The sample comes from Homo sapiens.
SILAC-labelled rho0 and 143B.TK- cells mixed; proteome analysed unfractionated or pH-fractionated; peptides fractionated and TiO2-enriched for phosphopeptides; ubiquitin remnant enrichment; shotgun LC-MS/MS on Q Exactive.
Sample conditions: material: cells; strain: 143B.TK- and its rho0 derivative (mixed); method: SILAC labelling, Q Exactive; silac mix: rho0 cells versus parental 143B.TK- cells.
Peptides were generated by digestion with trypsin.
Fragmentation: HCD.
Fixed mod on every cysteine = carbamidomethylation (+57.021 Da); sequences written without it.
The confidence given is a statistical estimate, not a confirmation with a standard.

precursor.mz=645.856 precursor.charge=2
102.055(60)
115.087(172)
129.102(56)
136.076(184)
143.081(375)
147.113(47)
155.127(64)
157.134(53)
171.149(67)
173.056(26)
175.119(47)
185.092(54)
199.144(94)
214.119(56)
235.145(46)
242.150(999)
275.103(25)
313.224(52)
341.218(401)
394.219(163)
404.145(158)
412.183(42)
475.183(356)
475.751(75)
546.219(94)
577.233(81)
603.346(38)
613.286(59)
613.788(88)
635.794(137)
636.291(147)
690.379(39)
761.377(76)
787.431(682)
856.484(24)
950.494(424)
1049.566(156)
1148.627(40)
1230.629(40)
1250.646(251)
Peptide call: (+43.01)-VVVYPSNQTLK - 99%
Formula: C58H95N15O18; Theoretical neutral mass: 1289.6980 Da; Backbone bonds with an ion: 7 of 10; Protein match: Probable tRNA(His) guanylyltransferase (THG1L, Q9NWX6)
Peak annotations:
  115.087 a1
  129.102 y1-H2O
  136.076 imm Y
  143.081 b1
  147.113 y1
  171.149 int. VV-CO
  185.092 int. PS
  199.144 int. VV
  242.150 b2
  313.224 a3
  341.218 b3
  394.219 y7²⁺
  475.751 y8²⁺
  603.346 y5
  690.379 y6
  787.431 y7
  950.494 y8
  1049.566 y9
  1148.627 y10